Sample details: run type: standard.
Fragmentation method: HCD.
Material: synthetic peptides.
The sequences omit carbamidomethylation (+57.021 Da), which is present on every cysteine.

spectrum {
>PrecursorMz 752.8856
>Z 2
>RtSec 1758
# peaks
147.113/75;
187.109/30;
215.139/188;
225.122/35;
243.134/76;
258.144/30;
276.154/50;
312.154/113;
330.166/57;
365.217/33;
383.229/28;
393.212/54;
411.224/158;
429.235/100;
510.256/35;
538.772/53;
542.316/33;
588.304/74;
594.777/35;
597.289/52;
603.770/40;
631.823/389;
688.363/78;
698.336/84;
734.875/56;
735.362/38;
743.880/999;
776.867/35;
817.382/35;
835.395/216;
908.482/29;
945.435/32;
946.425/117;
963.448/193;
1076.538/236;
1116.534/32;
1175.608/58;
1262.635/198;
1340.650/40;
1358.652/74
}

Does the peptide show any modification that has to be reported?
No reportable modification.

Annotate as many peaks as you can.
147.113	y1 +K
276.154	y2 +E
510.256	y4 +SF
597.289	y5 +S
698.336	y6 +T
835.395	y7 +H
963.448	y8 +Q
1076.538	y9 +I
538.772	y9 2+
1175.608	y10 +V
588.304	y10 2+
1262.635	y11 +S
631.823	y11 2+
688.363	y12 2+ +I
243.134	b2 +EI
330.166	b3 +S
429.235	b4 +V
542.316	b5 +I
908.482	b8 +QHT
1358.652	b12
258.144	y2-H2O
817.382	y7-H2O
945.435	y8-H2O
946.425	y8-NH3
225.122	b2-H2O
312.154	b3-H2O
411.224	b4-H2O
1340.650	b12-H2O
215.139	a2
743.880	precursor-H2O 2+
187.109	internal SV

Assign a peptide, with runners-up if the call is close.
EISVIQHTSSFEK
Confidence in the match: 99%
Also possible: n/a

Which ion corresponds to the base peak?
The peak at m/z 743.880 belongs to precursor-H2O 2+, i.e. the whole peptide after loss of water.